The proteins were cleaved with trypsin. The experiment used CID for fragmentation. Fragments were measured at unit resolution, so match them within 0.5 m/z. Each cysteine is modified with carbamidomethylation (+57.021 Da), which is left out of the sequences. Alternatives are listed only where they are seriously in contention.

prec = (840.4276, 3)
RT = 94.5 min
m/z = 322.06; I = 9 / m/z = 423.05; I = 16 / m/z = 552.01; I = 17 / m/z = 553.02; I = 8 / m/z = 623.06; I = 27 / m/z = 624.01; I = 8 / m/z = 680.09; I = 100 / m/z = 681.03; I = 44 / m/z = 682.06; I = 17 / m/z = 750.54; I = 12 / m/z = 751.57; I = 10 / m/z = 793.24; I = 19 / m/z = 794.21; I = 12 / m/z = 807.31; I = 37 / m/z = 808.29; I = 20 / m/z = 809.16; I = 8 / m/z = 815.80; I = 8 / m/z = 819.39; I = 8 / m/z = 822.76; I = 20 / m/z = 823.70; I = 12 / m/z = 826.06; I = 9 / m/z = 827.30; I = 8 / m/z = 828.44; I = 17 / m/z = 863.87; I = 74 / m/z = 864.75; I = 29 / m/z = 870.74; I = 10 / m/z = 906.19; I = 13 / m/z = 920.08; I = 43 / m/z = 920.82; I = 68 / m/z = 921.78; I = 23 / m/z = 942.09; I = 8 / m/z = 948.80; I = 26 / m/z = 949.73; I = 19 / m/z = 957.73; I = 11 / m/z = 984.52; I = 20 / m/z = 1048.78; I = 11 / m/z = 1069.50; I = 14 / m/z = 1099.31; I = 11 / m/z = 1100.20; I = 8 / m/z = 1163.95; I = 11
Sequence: AEATDVANAVLDGSDAILLGAETFR
P(correct): 90%
Next best: none close
Modifications: none
Share of listed intensity explained: 66%
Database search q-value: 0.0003
Observed mass: 2518.261 Da
Identified fragments:
322.06  y2
423.05  y3
552.01  y4
553.02  y4 isotope
623.06  y5
624.01  y5 isotope
680.09  y6
681.03  y6 isotope
750.54  b16^2+
793.24  y7
794.21  y7 isotope
807.31  b17^2+
826.06  b9-17
863.87  b18^2+
906.19  y8
920.82  b19^2+
942.09  b10
948.80  b20^2+
984.52  b21^2+
1048.78  b22^2+
1099.31  b23^2+
1163.95  b24-18^2+